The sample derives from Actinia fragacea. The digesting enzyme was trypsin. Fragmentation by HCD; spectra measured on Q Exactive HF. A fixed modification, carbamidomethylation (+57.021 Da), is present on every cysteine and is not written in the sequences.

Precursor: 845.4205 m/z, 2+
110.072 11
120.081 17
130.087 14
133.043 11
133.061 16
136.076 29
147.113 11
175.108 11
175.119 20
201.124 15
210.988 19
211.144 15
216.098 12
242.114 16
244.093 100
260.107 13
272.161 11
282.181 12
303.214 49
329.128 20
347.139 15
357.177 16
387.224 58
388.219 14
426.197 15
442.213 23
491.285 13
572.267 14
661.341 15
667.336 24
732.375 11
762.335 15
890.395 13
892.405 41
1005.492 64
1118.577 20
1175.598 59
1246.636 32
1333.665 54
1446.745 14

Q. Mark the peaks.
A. {"y1": 175.119, "y2": 303.214, "y5": 661.341, "y6": 732.375, "y7": 892.405, "y8": 1005.492, "y9": 1118.577, "y10": 1175.598, "y11": 1246.636, "y12": 1333.665, "y12^2+": 667.336, "y13": 1446.745, "b2": 244.093, "b3": 357.177, "b6": 572.267, "b4-18": 426.197, "a2": 216.098, "internal-LS": 201.124, "internal-LSA": 272.161, "C(cam) immonium": 133.043}

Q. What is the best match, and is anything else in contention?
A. DQLSAGIICAGWDKR, confident, 99%

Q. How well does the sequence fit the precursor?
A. Calculated m/z: 845.4225; error: -2.4 ppm.

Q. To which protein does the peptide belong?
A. Proteasome subunit beta (LOC116299225, A0A6P8I584, Actinia tenebrosa), residues 120 to 134.